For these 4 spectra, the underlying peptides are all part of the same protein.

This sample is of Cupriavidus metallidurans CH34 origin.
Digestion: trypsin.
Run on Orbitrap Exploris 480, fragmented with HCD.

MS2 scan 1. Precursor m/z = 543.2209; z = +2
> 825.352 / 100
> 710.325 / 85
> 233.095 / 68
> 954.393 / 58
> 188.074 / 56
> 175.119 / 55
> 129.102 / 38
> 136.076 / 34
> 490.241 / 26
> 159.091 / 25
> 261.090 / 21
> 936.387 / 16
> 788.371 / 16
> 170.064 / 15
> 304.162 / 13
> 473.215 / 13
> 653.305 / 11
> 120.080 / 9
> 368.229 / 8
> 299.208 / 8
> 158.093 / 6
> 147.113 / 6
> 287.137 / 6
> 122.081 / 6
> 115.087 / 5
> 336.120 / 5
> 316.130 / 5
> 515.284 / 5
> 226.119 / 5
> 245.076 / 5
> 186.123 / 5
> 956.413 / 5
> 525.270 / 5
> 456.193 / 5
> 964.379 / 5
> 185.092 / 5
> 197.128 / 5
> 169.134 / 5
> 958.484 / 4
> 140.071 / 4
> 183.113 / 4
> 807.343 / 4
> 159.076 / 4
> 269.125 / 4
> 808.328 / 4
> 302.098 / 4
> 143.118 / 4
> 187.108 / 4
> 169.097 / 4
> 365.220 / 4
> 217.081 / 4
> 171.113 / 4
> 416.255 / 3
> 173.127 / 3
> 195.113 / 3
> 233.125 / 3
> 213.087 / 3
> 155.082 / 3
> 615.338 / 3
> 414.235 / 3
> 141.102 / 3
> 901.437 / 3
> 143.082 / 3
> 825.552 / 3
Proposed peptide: MEDGYWER (99%)
Fragment assignments: 175.119 (y1), 304.162 (y2), 490.241 (y3), 653.305 (y4), 710.325 (y5), 825.352 (y6), 954.393 (y7), 261.090 (b2), 158.093 (y1-NH3), 287.137 (y2-NH3), 473.215 (y3-NH3), 807.343 (y6-H2O), 808.328 (y6-NH3), 936.387 (y7-H2O), 233.095 (a2), 217.081 (int(ED-CO)), 245.076 (int(ED)), 302.098 (int(EDG)), 316.130 (int(WE)), 336.120 (int(DGY)), 136.076 (immonium Y), 159.091 (immonium W)

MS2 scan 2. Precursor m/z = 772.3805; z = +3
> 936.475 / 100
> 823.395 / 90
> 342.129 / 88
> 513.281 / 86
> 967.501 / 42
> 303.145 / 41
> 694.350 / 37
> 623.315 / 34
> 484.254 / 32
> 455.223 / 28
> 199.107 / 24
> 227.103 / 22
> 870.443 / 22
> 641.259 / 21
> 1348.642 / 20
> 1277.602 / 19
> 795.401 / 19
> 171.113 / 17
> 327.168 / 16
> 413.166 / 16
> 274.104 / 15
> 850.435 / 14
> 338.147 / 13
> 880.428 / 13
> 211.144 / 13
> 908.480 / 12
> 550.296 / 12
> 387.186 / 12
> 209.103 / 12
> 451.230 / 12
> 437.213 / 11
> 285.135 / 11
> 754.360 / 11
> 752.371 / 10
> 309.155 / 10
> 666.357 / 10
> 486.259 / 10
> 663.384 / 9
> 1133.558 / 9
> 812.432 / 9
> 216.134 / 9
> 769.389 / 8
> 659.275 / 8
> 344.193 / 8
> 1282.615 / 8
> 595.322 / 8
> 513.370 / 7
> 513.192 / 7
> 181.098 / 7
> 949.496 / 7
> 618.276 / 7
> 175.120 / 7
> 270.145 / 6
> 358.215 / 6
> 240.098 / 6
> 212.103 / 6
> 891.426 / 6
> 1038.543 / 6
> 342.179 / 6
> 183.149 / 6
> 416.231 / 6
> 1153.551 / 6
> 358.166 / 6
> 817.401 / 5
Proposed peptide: SGEIVHAELPEDAPTQQPLFH (99%)
Fragment assignments: 303.145 (y2), 416.231 (y3), 513.281 (y4), 769.389 (y6), 870.443 (y7), 967.501 (y8), 484.254 (y8(2+)), 1038.543 (y9), 1153.551 (y10), 1282.615 (y11), 274.104 (b3), 387.186 (b4), 486.259 (b5), 623.315 (b6), 694.350 (b7), 823.395 (b8), 936.475 (b9), 1277.602 (b12), 1348.642 (b13), 285.135 (y2-H2O), 752.371 (y6-NH3), 949.496 (y8-H2O), 595.322 (a6), 666.357 (a7), 795.401 (a8), 908.480 (a9), 171.113 (int(PT-CO)), 181.098 (int(PT-H2O)), 183.149 (int(LP-CO)), 199.107 (int(PT)), 209.103 (int(HA)), 211.144 (int(LP)), 227.103 (int(PE)), 270.145 (int(APT)), 309.155 (int(PTQ-H2O)), 327.168 (int(PTQ)), 338.147 (int(HAE)), 342.129 (int(PED)), 358.215 (int(PLF)), 413.166 (int(PEDA)), 437.213 (int(VHAE)), 451.230 (int(HAEL)), 455.223 (int(PTQQ))

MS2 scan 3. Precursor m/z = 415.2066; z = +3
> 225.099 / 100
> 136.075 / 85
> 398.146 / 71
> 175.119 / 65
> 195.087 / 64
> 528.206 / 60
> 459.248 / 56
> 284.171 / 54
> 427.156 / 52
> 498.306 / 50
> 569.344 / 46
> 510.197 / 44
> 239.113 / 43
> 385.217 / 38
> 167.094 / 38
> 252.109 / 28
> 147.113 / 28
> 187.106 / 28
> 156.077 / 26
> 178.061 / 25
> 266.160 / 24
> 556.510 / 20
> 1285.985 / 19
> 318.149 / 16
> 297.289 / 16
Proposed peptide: SHSDTFALTHK (99%)
Fragment assignments: 147.113 (y1), 284.171 (y2), 385.217 (y3), 498.306 (y4), 569.344 (y5), 225.099 (b2), 427.156 (b4), 528.206 (b5), 266.160 (y2-H2O), 510.197 (b5-H2O), 239.113 (int(TH))

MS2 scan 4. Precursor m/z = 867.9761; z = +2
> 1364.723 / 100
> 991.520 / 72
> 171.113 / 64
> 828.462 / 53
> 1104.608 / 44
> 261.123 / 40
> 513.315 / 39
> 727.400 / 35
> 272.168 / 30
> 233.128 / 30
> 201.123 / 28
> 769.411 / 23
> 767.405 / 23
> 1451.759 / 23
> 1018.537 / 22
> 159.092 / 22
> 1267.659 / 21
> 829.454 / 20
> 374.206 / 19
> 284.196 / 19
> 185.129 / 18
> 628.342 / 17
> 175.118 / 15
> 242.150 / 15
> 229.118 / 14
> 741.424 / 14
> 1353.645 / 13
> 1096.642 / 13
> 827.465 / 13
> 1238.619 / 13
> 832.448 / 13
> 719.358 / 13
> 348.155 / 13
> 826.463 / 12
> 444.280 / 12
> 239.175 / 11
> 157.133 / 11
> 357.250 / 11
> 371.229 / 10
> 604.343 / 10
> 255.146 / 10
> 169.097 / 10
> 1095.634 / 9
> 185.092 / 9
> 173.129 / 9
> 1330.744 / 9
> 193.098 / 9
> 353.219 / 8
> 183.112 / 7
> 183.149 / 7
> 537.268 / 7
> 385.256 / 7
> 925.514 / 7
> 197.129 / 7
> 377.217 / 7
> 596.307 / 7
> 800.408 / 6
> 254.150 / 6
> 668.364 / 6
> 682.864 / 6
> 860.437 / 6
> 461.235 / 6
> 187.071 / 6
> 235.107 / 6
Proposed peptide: VALSPYLYSIDQLPR (99%)
Fragment assignments: 175.118 (y1), 272.168 (y2), 385.256 (y3), 513.315 (y4), 628.342 (y5), 741.424 (y6), 828.462 (y7), 991.520 (y8), 1104.608 (y9), 1267.659 (y10), 1364.723 (y11), 682.864 (y11(2+)), 1451.759 (y12), 171.113 (b2), 284.196 (b3), 371.229 (b4), 255.146 (y2-NH3), 353.219 (b4-H2O), 157.133 (int(AL-CO)), 173.129 (int(LS-CO)), 183.112 (int(LS-H2O)), 185.092 (int(SP)), 185.129 (int(AL)), 201.123 (int(LS)), 229.118 (int(ID)), 233.128 (int(PY-CO)), 242.150 (int(QL)), 261.123 (int(PY)), 348.155 (int(SPY)), 374.206 (int(PYL)), 537.268 (int(PYLY))

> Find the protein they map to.
DUF2863 family protein (Rmet_2494, Q1LKF5).

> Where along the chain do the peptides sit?
MEDGYWER (33-40), VALSPYLYSIDQLPR (141-155), SHSDTFALTHK (156-166), SGEIVHAELPEDAPTQQPLFH (380-400).

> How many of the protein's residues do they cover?
Together they cover 55 out of 400 residues (14%).